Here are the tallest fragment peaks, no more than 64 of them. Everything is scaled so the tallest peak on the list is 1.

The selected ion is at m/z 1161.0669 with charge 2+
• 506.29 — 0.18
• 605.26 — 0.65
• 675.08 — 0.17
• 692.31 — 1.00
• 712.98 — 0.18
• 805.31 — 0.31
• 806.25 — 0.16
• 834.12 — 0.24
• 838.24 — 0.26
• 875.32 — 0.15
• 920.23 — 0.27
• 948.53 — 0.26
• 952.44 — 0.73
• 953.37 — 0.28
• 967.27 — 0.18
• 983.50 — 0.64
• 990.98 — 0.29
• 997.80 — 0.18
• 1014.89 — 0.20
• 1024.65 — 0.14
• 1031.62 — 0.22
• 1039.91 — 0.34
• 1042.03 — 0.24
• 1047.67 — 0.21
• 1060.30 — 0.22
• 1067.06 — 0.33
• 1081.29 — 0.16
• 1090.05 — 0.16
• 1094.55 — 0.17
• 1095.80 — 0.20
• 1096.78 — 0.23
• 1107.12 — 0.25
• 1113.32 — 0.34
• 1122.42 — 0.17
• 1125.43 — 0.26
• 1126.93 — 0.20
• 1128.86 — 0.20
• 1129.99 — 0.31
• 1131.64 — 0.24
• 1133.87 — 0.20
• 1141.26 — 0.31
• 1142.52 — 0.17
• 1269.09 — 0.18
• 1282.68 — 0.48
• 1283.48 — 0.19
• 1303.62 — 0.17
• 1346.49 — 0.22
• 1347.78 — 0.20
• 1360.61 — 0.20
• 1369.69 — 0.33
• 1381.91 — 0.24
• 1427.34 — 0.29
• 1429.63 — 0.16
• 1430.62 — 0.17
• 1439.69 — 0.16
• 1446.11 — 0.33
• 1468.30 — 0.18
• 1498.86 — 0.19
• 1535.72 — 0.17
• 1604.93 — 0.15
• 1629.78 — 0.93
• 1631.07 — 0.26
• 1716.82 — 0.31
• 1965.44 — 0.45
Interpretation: (ac)-SGAVPALAAC(cam)VGDASFLSPFGER (prob. 90%)
Mods: acetylation on the N-terminus and carbamidomethylation on C10
Elemental formula: C102H157N27O33S
Theoretical neutral mass: 2320.1158 Da
Mass error: +1.5 ppm
Explained intensity: 33%
Cleavages seen: 6 of 22
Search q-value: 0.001
Protein: Aminotransferase class V-fold PLP-dependent enzyme (PAPYR_5972, A0ABQ8UNI3)
Residues: 2-24
Organism: Paratrimastix pyriformis
Order not fixed by the main ion series: S1-C10, G12-S15, P19-R23
Ion assignments:
605.26	y5+
692.31	y6+
805.31	y7+
806.25	y7+ isotope
952.44	y8+
953.37	y8+ isotope
1096.78	y22++ or b12+
1282.68	y12+
1369.69	b15+
1381.91	y13+
1498.86	b16-H2O+
1629.78	b17+
1716.82	b18+

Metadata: The analysed material came from Paratrimastix pyriformis. Conditions of this sample: material: cells; tmt channels: differential centrifugation subcellular fractions (LOPIT). Protein digestion was performed with trypsin. Measured on Orbitrap Fusion (CID). MS2 resolution: low (0.5 m/z tolerance).